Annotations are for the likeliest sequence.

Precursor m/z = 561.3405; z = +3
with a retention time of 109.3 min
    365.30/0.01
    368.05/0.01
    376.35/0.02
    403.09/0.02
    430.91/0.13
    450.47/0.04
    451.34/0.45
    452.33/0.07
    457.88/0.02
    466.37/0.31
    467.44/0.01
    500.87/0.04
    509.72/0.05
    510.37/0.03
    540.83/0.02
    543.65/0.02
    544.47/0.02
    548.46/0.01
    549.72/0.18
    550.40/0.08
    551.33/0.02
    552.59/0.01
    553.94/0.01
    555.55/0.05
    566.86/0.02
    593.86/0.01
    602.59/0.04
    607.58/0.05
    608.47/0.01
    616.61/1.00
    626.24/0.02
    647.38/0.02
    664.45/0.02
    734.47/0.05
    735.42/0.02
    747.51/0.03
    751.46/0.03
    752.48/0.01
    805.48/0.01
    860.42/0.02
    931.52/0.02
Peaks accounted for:
y(4) 2+	376.35
b(5) 2+	430.91
y(1)	451.34
y(1) M+1	452.33
b(6) 2+	466.37
b(7)-H2O 2+	500.87
b(7) 2+	509.72
y(2)	550.40
y(2) M+1	551.33
b(9) 2+	616.61
y(3)	664.45
y(4)-NH3	734.47
y(4)-NH3 M+1	735.42
b(4)	747.51
y(4)	751.46
y(4) M+1	752.48
b(5)	860.42
b(6)	931.52
Call: (+304.21)-NLTNLASNVK(+304.21) (0.99)
Formula: C61[13C]14H130N16[15N]4O22
Theoretical neutral mass: 1681.0020 Da
Intensity explained: 79%
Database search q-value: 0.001
Species: Homo sapiens
Precursor neutral mass: 1681.000 Da
Residues the ladder does not order: N1-N4

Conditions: Source organism: Homo sapiens. Experimental condition: strain: HEK293A; material: cells; extract: streptavidin pulldown of biotinylated proteins; multiplexed conditions: Galphaq(Q209L)-TurboID, Galphaq(wild type)-TurboID, TurboID-CaaX control. Digest: trypsin. The fragmentation method was CID, and the measurements were made on Orbitrap Fusion. Fragment masses are of low resolution, good to about 0.5 m/z.